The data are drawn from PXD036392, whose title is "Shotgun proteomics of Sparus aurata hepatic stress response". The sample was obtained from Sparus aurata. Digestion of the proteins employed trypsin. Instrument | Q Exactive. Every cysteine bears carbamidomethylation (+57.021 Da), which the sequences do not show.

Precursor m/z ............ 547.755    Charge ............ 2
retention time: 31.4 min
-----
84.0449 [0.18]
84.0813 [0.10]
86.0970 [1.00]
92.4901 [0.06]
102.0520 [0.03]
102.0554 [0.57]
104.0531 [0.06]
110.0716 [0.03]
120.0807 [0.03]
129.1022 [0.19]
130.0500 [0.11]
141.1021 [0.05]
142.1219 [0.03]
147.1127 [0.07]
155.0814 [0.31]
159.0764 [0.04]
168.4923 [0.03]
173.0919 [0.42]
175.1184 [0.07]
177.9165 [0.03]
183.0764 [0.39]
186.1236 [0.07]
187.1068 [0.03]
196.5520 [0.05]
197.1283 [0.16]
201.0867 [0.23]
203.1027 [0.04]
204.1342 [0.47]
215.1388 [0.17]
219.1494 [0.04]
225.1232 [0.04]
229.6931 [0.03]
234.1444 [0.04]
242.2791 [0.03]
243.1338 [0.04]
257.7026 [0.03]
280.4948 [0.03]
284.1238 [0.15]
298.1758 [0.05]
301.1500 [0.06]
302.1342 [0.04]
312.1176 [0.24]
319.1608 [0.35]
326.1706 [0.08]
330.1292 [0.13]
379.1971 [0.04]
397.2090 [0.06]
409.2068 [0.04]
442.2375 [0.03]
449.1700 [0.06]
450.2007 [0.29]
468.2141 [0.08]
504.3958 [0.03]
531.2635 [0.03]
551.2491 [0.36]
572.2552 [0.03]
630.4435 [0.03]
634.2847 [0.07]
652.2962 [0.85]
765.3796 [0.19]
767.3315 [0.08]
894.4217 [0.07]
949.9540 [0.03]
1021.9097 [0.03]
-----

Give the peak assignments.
[(86.0970, "immonium L/I"), (652.2962, "y6"), (102.0554, "a1"), (204.1342, "y2"), (173.0919, "a2"), (183.0764, "b2-H2O"), (551.2491, "y5"), (319.1608, "y3"), (450.2007, "y4"), (312.1176, "b3-H2O"), (201.0867, "b2"), (765.3796, "y7"), (129.1022, "y1-H2O"), (84.0449, "immonium E-H2O"), (215.1388, "int IT"), (197.1283, "int IT-H2O"), (330.1292, "b3"), (84.0813, "immonium K-NH3"), (634.2847, "y6-H2O"), (186.1236, "y2-H2O"), (147.1127, "y1"), (894.4217, "y8"), (104.0531, "immonium M"), (301.1500, "y3-H2O"), (449.1700, "int TTMD"), (203.1027, "int TT"), (302.1342, "a3"), (225.1232, "int EI-H2O"), (243.1338, "int EI"), (187.1068, "y2-NH3")]

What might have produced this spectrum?
EAEITTMDGK (0.99)

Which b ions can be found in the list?
b2 and b3.

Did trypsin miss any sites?
It has none.